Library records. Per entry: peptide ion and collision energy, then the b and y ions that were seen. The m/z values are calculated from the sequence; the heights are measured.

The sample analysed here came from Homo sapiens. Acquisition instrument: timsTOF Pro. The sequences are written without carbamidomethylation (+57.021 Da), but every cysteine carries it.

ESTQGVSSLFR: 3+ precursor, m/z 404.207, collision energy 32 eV
305.171 | 83% [y5²⁺] / 322.187 | 90% [y2] /
435.271 | 79% [y3] / 447.246 | 100% [y8²⁺] /
689.310 | 48% [b7]

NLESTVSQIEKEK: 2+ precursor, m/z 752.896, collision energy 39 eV
357.177 | 72% [b3] / 404.250 | 100% [y3] /
444.209 | 71% [b4] / 533.293 | 41% [y4] /
646.377 | 53% [y5] / 774.436 | 46% [y6] /
861.468 | 52% [y7] / 960.536 | 71% [y8] /
1061.584 | 70% [y9] / 1148.616 | 75% [y10] /
1277.658 | 42% [y11]

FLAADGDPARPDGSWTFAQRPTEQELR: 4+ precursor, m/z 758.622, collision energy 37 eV
288.203 | 100% [y2] / 332.197 | 38% [b3] /
545.304 | 60% [y4] / 685.820 | 37% [b14²⁺] /
829.384 | 37% [b16²⁺] / 858.399 | 51% [b9] /
872.447 | 56% [y7] / 1257.610 | 16% [y22²⁺]

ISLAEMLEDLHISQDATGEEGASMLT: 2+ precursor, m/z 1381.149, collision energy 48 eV
385.245 | 57% [b4] / 451.222 | 100% [y4] /
514.287 | 56% [b5] / 522.259 | 54% [y5] /
579.281 | 86% [y6] / 708.323 | 42% [y7] /
758.412 | 34% [b7] / 837.366 | 65% [y8] /
887.454 | 25% [b8] / 894.387 | 63% [y9] /
995.435 | 31% [y10] / 1002.481 | 44% [b9] /
1066.472 | 63% [y11] / 1115.565 | 18% [b10] /
1181.499 | 38% [y12] / 1309.558 | 30% [y13] /
1646.733 | 15% [y16]

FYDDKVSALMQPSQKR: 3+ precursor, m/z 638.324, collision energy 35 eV
303.214 | 92% [y2] / 308.182 | 78% [y5²⁺] /
518.305 | 83% [y4] / 520.258 | 74% [b9²⁺] /
541.193 | 35% [b4] / 573.308 | 58% [y10²⁺] /
615.357 | 100% [y5] / 669.288 | 80% [b5] /
743.416 | 75% [y6] / 744.404 | 40% [y13²⁺] /
768.356 | 54% [b6] / 801.917 | 76% [y14²⁺] /
855.388 | 39% [b7] / 874.456 | 52% [y7] /
883.449 | 80% [y15²⁺] / 926.425 | 29% [b8] /
987.540 | 37% [y8] / 1039.510 | 22% [b9] /
1145.609 | 57% [y10] / 1244.678 | 57% [y11]